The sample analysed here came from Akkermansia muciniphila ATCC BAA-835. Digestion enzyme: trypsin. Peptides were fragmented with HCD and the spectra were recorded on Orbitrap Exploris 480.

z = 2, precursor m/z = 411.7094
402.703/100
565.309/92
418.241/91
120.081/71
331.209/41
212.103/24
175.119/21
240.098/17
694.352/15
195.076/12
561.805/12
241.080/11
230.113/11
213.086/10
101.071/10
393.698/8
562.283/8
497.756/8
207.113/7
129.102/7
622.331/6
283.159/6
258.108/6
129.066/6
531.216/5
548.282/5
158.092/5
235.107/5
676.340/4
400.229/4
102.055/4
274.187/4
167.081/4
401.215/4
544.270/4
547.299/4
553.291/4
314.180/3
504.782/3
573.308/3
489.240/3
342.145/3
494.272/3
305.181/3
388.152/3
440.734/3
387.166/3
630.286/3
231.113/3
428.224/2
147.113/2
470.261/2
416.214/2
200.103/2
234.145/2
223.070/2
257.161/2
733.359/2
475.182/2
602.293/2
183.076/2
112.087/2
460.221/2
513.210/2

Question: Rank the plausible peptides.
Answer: QEFSGVR (secure)

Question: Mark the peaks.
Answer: 101.071 (a1); 102.055 (Imm-E); 112.087 (Imm-R-NH3); 120.081 (Imm-F); 158.092 (y1-NH3); 175.119 (y1); 207.113 (int(FS-CO)); 230.113 (a2); 235.107 (int(FS)); 240.098 (b2-H2O); 241.080 (b2-NH3); 257.161 (y2-NH3); 258.108 (b2); 274.187 (y2); 283.159 (y5++); 314.180 (y3-NH3); 331.209 (y3); 387.166 (b3-H2O); 388.152 (b3-NH3); 400.229 (y4-H2O); 401.215 (y4-NH3); 402.703 (parent-H2O++); 418.241 (y4); 475.182 (b4-NH3); 531.216 (b5-H2O); 547.299 (y5-H2O); 548.282 (y5-NH3); 565.309 (y5); 630.286 (b6-H2O); 676.340 (y6-H2O); 694.352 (y6)

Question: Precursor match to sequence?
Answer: That is an error of +1.3 ppm, since the calculated m/z is 411.7089.